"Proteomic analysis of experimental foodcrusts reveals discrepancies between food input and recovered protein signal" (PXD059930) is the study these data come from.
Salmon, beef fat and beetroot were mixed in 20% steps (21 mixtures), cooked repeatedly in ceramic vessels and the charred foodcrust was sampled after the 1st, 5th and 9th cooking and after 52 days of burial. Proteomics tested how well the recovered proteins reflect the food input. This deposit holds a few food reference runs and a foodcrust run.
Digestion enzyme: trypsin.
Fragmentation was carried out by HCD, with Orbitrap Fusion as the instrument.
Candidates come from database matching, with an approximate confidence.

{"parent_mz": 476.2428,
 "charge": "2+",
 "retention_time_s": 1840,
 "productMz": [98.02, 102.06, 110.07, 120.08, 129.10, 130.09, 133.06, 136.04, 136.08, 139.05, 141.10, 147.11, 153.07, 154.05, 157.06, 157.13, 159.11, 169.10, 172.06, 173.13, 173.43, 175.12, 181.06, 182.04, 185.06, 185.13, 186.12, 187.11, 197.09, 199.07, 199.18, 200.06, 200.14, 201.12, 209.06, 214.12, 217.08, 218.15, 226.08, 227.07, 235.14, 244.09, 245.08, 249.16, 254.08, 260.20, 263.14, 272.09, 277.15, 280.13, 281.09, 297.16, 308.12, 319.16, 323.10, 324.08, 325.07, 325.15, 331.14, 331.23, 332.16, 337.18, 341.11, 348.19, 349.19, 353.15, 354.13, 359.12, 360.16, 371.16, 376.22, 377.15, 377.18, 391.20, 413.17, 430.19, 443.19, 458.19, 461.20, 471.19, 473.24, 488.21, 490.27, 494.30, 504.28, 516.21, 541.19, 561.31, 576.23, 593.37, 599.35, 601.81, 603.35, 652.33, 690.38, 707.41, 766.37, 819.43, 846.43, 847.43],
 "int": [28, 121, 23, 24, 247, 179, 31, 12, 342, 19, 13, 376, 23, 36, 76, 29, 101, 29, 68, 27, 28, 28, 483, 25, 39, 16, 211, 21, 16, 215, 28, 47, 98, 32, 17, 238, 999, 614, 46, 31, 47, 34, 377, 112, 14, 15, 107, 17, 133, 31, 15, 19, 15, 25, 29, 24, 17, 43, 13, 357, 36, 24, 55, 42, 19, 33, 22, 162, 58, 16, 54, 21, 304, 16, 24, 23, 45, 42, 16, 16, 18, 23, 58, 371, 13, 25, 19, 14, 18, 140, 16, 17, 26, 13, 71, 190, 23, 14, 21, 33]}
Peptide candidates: {"DENVYLAK": "almost certain, 99%"}
Chemical formula: C42H66N10O15 | Cleavages seen: 6 of 7 | Source protein: 14-3-3 domain-containing protein (BVRB_6g155820, A0A0J8BBQ5)
Interpreted peaks: 147.11 y1; 218.15 y2; 331.23 y3; 494.30 y4; 593.37 y5; 707.41 y6; 245.08 b2; 359.12 b3; 458.19 b4; 129.10 y1-H2O; 130.09 y1-NH3; 200.14 y2-H2O; 201.12 y2-NH3; 690.38 y6-NH3; 819.43 y7-NH3; 227.07 b2-H2O; 341.11 b3-H2O; 217.08 a2; 430.19 a4; 157.13 LA-CO internal; 185.13 LA internal; 186.12 NV-CO internal; 214.12 NV internal; 226.08 EN-H2O internal; 235.14 VY-CO internal; 244.09 EN internal; 249.16 YL-CO internal; 263.14 VY internal; 277.15 YL internal; 348.19 YLA internal; 376.22 VYL internal; 377.18 NVY internal; 490.27 NVYL internal; 102.06 immonium E; 136.08 immonium Y